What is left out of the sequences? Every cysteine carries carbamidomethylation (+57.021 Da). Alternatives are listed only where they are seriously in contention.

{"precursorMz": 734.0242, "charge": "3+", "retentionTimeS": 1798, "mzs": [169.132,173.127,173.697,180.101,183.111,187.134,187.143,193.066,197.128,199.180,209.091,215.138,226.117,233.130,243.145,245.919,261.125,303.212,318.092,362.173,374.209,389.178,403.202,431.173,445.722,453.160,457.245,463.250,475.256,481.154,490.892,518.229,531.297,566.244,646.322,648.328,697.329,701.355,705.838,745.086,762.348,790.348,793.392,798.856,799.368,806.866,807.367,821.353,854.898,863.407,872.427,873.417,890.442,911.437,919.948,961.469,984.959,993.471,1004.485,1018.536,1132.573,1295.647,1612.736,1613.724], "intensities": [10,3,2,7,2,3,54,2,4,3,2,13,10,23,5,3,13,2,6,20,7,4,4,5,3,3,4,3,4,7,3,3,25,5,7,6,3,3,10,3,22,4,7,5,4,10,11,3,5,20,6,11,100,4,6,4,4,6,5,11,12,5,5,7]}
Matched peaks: 890.442 y7, 187.143 a2, 531.297 y4, 233.130 internal-LM[Oxidation]-CO, 863.407 y14²⁺, 362.173 b3, 261.125 internal-LM[Oxidation], 215.138 b2, 1132.573 y9, 807.367 y13²⁺ isotope, 1018.536 y8, 873.417 y7-NH3, 705.838 y11²⁺, 806.866 y13²⁺, 374.209 internal-LM[Oxidation]I, 793.392 y6, 481.154 internal-SDDY, 646.322 y5, 919.948 y15²⁺, 318.092 internal-SDD, 993.471 y16²⁺, 648.328 y10²⁺, 872.427 y7-H2O, 431.173 internal-LSDD, 854.898 y14-NH3²⁺, 243.145 internal-NK, 1612.736 y13, 1004.485 b9-CH4SO, 1295.647 y10, 961.469 y16-CH4SO²⁺, 457.245 b4-H2O, 197.128 b2-H2O, 475.256 b4, 911.437 y15-NH3²⁺, 984.959 y16-NH3²⁺, 445.722 y7²⁺, 697.329 y11-NH3²⁺, 303.212 y2
Candidate: TLM[Oxidation]ILSDDYNKPFDNNRK, probability 0.99
Monoisotopic mass: 2199.0630 Da | Share of listed intensity explained: 79% | Bonds covered: 13 of 17 | Source protein: Beta-ketoacyl synthase (Fjoh_1088, A5FKZ8) | Position in protein: 200-217 | Organism: Flavobacterium johnsoniae | Neutral mass: 2199.051 Da | Order taken from the database: T1-L2, S6-D7, R17-K18

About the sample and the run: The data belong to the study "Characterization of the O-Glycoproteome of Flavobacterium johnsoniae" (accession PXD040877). The sample was sourced from Flavobacterium johnsoniae UW101. Recorded for this sample: strain: UW101; material: soluble fraction; extract: SDS-PAGE gel bands, trypsin digest. The sample was digested using trypsin. The measurements were made on Orbitrap Fusion Lumos.